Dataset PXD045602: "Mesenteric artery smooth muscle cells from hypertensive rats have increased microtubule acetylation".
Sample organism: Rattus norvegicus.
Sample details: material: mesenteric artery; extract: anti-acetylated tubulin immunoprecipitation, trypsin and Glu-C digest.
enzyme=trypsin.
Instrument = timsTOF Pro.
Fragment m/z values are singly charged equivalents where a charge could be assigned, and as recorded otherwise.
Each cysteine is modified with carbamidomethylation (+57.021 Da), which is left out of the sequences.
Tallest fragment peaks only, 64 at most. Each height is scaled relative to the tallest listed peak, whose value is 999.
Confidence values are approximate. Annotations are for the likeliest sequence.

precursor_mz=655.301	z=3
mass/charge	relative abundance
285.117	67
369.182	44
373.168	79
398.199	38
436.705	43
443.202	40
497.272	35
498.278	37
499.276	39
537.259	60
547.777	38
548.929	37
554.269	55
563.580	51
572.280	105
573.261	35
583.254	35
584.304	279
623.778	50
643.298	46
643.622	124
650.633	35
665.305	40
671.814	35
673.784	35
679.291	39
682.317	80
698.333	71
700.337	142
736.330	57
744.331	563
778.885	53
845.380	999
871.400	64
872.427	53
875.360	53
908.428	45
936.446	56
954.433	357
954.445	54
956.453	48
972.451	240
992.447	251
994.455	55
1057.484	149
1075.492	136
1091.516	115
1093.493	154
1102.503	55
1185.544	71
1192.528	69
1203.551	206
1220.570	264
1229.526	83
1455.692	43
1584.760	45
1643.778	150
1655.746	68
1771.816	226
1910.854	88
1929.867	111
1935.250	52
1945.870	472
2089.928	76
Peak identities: 285.117 -> y2; 398.199 -> y3; 497.272 -> y4; 584.304 -> y5; 744.331 -> y6; 845.380 -> y7; 992.447 -> y8; 1093.493 -> y9; 572.280 -> b4; 700.337 -> b5; 871.400 -> b7; 972.451 -> b8; 1220.570 -> b10; 1075.492 -> y9-18; 623.778 -> y11-18(2+); 554.269 -> b4-18; 954.445 -> b8-18; 1102.503 -> b9-17; 1203.551 -> b10-17; 443.202 -> internal WQQ
Best match: EKWQQGNTFTCSVLHE, 99%
Formula: C85H126N24O28S
Bond coverage: 10 of 15
Specificity: one end was not made by the enzyme
Stretches of unproven order: E1-Q4, G6-N7, H15-E16